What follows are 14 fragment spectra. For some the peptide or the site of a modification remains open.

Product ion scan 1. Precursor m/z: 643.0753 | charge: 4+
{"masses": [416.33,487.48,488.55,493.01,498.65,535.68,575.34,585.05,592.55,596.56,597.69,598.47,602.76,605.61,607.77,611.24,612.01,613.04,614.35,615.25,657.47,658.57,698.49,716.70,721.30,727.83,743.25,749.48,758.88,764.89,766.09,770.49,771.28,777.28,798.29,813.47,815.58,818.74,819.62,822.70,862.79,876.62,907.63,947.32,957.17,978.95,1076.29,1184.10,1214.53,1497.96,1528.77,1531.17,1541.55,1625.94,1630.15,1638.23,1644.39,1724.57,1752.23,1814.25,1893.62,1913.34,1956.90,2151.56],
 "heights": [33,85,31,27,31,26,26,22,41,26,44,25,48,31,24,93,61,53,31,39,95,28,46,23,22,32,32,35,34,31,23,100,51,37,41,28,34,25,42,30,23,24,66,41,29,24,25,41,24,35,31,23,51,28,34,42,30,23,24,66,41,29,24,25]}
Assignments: y3+ = 416.33, y4+ = 487.48, y6+ = 657.47, y11+ = 1184.10, y11++ = 592.55, y15+ = 1752.23, y15++ = 876.62, y15+++ = 585.05, y17++ = 978.95, y18+++ = 698.49, y19+++ = 727.83, y20+++ = 770.49, y21+++ = 819.62, b5+ = 614.35, b8+ = 947.32, b13++ = 822.70, b15++ = 907.63, b15+++ = 605.61, b16++ = 957.17, y13-H2O+++ = 493.01, b5-H2O+ = 596.56, y8+ or b13-H2O++ = 813.47, y4+ isotope = 488.55, y6+ isotope = 658.57
Peptide call: LM[Oxidation]ESHGFEEYM[Oxidation]KELGVGLALRK - 0.99
Modifications: oxidation on M2 and oxidation on M11
Elemental formula: C113H181N29O35S2
Mass error: +0.2 ppm
Intensity explained: 41%
Stretches of unproven order: G6-F7, E9-M11, K12-E13, L14-G15, G17-L18, L20-K22

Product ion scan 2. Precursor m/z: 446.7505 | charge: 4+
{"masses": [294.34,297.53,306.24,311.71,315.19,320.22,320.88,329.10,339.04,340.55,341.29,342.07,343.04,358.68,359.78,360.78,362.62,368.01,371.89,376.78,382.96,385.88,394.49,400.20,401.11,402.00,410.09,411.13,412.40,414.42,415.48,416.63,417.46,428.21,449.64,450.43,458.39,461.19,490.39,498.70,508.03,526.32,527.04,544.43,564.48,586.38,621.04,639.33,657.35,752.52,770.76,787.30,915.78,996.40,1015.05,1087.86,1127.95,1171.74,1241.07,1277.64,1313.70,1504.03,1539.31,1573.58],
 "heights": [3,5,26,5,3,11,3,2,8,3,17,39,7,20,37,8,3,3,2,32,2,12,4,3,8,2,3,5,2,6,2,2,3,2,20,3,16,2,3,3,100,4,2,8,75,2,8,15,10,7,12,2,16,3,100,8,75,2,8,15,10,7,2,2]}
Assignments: y4+ = 458.39, y6+ = 586.38, y7+ = 657.35, y8++ = 385.88, b9++ = 508.03, b9+++ = 339.04, b10+ = 1127.95, b10++ = 564.48, b10+++ = 376.78, y3-H2O+ = 341.29, b5-NH3+ = 526.32, y15++ or y8+ = 770.76
Peptide call: [Acetyl]-MAAARRLMALAAGVSPR - 0.90
Modifications: acetylation on the N-terminus
Elemental formula: C75H134N26O20S2
Mass error: +1.1 ppm
Intensity explained: 43%
Stretches of unproven order: M1-A9, A12-G13, V14-R17

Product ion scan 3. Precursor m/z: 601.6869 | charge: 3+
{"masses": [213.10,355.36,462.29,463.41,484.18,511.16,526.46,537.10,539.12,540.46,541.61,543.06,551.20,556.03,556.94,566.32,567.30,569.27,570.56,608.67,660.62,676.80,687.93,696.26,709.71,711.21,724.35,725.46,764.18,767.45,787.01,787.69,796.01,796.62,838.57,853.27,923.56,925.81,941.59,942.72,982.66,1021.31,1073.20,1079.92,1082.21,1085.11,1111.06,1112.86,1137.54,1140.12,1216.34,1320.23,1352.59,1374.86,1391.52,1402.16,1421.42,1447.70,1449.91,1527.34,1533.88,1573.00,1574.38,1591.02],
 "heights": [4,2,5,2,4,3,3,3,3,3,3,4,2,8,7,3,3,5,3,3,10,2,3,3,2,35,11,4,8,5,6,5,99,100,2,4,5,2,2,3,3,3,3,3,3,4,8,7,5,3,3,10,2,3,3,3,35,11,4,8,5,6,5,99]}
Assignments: y4+ = 462.29, y6+ = 724.35, y11++ = 660.62, y12++ = 711.21, y13+ = 1533.88, y13++ = 767.45, y14+ = 1591.02, y14++ = 796.01, b2+ = 213.10, b8+ = 838.57, b10++ = 540.46, y14-H2O++ = 787.01, a4+ = 355.36, y6+ isotope = 725.46
Peptide call: VLGLTLLQKLDFPAM[Oxidation]K - 0.90
Modifications: oxidation on M15
Elemental formula: C84H143N19O22S
Mass error: +0.7 ppm
Intensity explained: 47%
Stretches of unproven order: V1-L2, L6-Q8, K9-L10, D11-F12, P13-K16

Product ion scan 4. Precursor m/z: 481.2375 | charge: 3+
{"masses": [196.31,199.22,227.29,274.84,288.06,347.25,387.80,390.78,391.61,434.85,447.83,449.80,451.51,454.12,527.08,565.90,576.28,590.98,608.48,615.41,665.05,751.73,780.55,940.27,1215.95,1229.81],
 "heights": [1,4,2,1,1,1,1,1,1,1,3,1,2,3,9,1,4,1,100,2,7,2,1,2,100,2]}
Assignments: y6+ = 780.55, y9++ = 527.08, y10+ = 1215.95, y10++ = 608.48, y11++ = 665.05, a2+ = 199.22
Peptide call: LIYSGKQM[Oxidation]NDEK - 0.90
Modifications: oxidation on M8
Elemental formula: C61H100N16O22S
Mass error: -0.8 ppm
Intensity explained: 87%
Stretches of unproven order: S4-K6, Q7-K12

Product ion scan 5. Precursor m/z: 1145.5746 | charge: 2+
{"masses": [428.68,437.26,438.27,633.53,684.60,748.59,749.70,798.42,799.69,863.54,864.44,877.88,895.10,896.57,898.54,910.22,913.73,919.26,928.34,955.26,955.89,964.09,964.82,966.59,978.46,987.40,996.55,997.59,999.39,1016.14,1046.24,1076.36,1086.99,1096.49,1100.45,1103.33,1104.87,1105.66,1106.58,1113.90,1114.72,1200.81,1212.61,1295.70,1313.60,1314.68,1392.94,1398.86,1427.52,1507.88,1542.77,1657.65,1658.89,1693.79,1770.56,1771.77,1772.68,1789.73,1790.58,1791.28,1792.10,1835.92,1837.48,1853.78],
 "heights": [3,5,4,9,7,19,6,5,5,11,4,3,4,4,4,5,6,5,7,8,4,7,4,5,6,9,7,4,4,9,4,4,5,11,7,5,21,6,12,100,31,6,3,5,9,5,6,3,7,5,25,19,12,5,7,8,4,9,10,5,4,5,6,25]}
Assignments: y6+ = 748.59, y7+ = 863.54, y11++ = 633.53, b8+ = 896.57, b14+ = 1542.77, y6+ isotope = 749.70, y7+ isotope = 864.44
Peptide call: GFGFVLFKESESVDKVMDQK - 0.60

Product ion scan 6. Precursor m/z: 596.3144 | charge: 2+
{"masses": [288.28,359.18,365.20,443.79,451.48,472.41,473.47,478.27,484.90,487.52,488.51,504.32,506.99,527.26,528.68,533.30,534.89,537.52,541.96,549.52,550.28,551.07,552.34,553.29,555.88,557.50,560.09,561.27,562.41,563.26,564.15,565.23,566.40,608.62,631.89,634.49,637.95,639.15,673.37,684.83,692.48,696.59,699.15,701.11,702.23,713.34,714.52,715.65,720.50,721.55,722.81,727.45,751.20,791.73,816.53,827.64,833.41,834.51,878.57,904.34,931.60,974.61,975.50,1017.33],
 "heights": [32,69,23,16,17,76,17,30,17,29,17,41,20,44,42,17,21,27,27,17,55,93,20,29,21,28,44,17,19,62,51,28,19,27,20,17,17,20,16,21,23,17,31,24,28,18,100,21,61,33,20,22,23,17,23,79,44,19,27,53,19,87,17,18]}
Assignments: y2+ = 288.28, y3+ = 359.18, y4+ = 472.41, y6+ = 714.52, y7+ = 827.64, y8+ = 974.61, b3+ = 365.20, b4+ = 478.27, b6+ = 720.50, b7+ = 833.41, y4+ isotope = 473.47, y6+ isotope = 715.65, b6+ isotope = 721.55, b7+ isotope = 834.51, y8+ isotope = 975.50
Peptide call: GC[Carbamidomethyl]M[Oxidation]LIELALR - 0.99
Modifications: carbamidomethylation on C2 and oxidation on M3
Elemental formula: C50H90N14O15S2
Mass error: -0.8 ppm
Intensity explained: 35%
Stretches of unproven order: G1-C2, I5-E6, L9-R10

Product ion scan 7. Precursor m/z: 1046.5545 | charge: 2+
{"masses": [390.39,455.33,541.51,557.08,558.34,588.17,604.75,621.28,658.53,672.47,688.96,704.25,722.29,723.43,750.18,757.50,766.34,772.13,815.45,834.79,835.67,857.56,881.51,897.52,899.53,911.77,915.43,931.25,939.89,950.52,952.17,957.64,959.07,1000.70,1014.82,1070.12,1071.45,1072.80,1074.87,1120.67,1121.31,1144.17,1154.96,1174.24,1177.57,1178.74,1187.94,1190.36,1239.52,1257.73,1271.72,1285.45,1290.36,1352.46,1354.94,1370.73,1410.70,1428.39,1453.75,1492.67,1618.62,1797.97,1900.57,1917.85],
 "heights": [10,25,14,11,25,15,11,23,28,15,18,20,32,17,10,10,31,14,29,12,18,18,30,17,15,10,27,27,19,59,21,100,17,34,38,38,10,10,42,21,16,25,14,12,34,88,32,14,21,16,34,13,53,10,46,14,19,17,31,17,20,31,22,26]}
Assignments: y5+ = 621.28, y6+ = 722.29, y8+ = 950.52, y10+ = 1120.67, y11+ = 1177.57, y12+ = 1290.36, b8+ = 915.43, b10+ = 1071.45, b12+ = 1257.73, b13+ = 1370.73, b18+ = 1917.85, y6-H2O+ = 704.25, b8-H2O+ = 897.52, b12-H2O+ = 1239.52, b14-H2O+ = 1453.75, y6+ isotope = 723.43
Peptide call: LTPVDYLLGVADLTGELM[Oxidation]R - 0.99
Modifications: oxidation on M18
Elemental formula: C93H154N22O30S
Mass error: +1.1 ppm
Intensity explained: 27%
Stretches of unproven order: L1-L7, G15-M18

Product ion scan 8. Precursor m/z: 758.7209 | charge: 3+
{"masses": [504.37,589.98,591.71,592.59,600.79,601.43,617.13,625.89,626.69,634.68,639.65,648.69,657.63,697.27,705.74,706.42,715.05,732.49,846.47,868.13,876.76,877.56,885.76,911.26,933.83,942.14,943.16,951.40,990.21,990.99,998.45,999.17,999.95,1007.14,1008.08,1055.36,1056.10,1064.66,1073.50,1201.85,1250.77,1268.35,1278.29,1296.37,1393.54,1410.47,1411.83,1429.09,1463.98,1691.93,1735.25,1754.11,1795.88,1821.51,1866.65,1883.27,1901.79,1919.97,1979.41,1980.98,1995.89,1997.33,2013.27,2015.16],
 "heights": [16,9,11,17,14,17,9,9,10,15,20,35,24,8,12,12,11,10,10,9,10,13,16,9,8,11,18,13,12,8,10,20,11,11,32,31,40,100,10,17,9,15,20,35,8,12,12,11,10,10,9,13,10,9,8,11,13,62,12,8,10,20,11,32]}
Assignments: y11+ = 1073.50, y14++ = 715.05, b9+ = 846.47, b21+ = 2015.16, b21++ = 1008.08, b22++ = 1064.66, b8-H2O+ = 697.27, b21-H2O++ = 999.17, b22-H2O++ = 1055.36, b12++ or y6-NH3+ = 601.43
Peptide call: VLGSAADTMEPEPAVTSVTSALK - 0.55

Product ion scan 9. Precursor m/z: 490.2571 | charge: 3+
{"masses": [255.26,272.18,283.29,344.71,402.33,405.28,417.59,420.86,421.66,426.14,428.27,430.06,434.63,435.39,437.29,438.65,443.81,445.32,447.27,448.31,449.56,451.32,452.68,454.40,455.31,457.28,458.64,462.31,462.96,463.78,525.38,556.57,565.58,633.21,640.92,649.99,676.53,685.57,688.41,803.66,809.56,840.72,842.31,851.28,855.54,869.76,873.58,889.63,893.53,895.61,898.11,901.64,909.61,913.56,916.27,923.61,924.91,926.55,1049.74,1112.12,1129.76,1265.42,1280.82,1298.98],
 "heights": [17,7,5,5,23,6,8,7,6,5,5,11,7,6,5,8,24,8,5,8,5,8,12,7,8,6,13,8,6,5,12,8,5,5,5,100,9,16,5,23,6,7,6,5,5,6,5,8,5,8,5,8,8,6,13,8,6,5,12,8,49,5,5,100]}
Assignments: y4+ = 402.33, y5++ = 283.29, y12+ = 1298.98, y12++ = 649.99, y13++ = 685.57, b9++ = 452.68, y13-H2O++ = 676.53, b9-H2O++ = 443.81, b10-H2O++ = 525.38
Peptide call: VASQKGM[Oxidation]SVYGLGR - 0.90
Modifications: oxidation on M7
Elemental formula: C62H105N19O20S
Mass error: -0.6 ppm
Intensity explained: 41%
Stretches of unproven order: S3-V9, G11-R14

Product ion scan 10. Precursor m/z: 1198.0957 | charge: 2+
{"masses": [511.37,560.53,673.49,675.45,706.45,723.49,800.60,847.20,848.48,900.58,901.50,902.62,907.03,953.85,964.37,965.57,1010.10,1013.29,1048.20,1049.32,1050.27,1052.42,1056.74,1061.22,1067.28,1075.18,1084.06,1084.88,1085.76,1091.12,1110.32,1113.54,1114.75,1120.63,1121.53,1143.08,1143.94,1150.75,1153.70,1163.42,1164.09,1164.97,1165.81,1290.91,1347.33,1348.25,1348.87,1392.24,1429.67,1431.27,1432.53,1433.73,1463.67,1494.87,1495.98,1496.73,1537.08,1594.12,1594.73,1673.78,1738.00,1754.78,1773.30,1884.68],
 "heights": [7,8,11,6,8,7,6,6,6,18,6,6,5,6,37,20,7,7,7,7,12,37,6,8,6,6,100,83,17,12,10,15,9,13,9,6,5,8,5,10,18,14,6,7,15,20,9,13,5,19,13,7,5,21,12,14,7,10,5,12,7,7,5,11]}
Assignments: y9+ = 964.37, y11+ = 1120.63, y14+ = 1347.33, y15+ = 1494.87, y22++ = 1084.06, b10+ = 1048.20, b20+ = 1884.68, b19-NH3+ = 1754.78, y9+ isotope = 965.57, y11+ isotope = 1121.53, y15+ isotope = 1495.98
Peptide call: VEPGSTC[Carbamidomethyl]AVFGLGGVGLAVIM[Oxidation]GC[Carbamidomethyl]K - 0.90
Modifications: carbamidomethylation on C7, oxidation on M21 and carbamidomethylation on C23
Elemental formula: C103H171N27O32S3
Mass error: +1.0 ppm
Intensity explained: 30%
Stretches of unproven order: V1-E2, P3-V9, G11-G13, G14-V15, G16-I20, M21-K24

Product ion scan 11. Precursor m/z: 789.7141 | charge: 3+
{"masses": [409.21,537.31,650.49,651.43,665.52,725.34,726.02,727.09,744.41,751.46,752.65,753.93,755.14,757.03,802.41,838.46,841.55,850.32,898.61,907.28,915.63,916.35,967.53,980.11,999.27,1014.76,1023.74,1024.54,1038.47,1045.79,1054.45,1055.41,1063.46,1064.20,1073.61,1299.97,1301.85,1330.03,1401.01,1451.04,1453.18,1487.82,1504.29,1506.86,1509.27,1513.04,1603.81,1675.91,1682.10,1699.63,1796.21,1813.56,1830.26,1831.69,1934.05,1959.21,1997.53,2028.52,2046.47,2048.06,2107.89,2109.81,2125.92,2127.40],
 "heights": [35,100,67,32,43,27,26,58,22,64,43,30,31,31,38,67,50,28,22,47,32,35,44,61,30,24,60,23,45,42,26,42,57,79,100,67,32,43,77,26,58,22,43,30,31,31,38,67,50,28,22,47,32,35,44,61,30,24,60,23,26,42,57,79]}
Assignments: y12+ = 916.35, y22+ = 1675.91, y22++ = 838.46, y24++ = 915.63, b8+ = 850.32, b9+ = 907.28, y10-NH3+ = 725.34, y12-H2O+ or b21++ = 898.61
Peptide call: [Gln->pyro-Glu]-QNRRPGTGGKTGSGGGSSGGGGAGPGGR - 0.90
Modifications: cyclisation to pyroglutamate on the N-terminus
Elemental formula: C91H151N39O36
Mass error: +0.9 ppm
Intensity explained: 12%
Stretches of unproven order: Q1-R4, P5-G6, T7-G8, K10-G16, S17-R28

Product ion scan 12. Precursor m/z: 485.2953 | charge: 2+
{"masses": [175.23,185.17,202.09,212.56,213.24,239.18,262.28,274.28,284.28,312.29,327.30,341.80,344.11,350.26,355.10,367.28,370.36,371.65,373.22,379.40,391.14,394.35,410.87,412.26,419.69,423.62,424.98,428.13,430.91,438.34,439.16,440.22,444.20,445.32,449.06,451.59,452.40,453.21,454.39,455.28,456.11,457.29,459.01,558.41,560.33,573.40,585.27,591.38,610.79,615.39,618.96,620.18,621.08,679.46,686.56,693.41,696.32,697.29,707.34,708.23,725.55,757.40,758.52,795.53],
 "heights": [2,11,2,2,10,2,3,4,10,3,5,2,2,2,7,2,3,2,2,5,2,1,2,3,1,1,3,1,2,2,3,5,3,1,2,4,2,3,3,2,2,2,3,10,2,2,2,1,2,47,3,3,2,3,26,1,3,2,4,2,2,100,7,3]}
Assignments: none
Peptide call: no peptide assigned

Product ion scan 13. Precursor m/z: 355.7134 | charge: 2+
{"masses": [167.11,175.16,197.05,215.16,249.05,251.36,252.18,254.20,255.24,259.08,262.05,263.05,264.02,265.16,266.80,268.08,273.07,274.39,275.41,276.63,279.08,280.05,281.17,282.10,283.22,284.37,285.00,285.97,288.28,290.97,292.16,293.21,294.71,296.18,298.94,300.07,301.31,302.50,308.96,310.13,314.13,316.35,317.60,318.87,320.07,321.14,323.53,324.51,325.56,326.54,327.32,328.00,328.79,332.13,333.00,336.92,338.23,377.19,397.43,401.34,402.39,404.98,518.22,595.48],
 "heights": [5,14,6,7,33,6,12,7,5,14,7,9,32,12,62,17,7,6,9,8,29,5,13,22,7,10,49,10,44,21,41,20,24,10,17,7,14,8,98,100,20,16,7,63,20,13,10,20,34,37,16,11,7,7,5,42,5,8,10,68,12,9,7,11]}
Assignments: none
Peptide call: no confident match

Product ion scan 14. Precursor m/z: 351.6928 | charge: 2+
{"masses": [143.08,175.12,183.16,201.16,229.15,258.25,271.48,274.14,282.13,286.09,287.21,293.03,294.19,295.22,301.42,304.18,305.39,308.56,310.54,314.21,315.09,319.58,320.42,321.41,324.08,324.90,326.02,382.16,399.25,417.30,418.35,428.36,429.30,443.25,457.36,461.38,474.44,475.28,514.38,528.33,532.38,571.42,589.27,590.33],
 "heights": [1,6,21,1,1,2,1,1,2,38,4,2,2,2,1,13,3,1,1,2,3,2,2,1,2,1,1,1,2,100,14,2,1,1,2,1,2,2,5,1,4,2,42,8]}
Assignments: y4+ = 417.30, y5+ = 532.38, y6+ = 589.27, y6++ = 295.22, b3+ = 286.09, b5+ = 457.36, y4-H2O+ = 399.25, y5-H2O+ = 514.38, a3+ = 258.25, y4+ isotope = 418.35, y6+ isotope = 590.33
Peptide call: LGDNGVK - 0.60

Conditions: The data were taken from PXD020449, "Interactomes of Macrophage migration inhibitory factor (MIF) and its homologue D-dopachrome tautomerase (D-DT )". Sample organism: Mus musculus. The study identifies proteins that interact with the cytokine MIF and its homologue D-dopachrome tautomerase (D-DT) in mouse fibroblasts. Stable NIH 3T3 clones expressing biotin-tagged rat MIF, human or mouse D-DT together with BirA ligase, or BirA alone as control, were pulled down with streptavidin and the bound proteins identified by mass spectrometry. Proteins were digested with trypsin. Expect fragment mass errors of up to 0.5 m/z.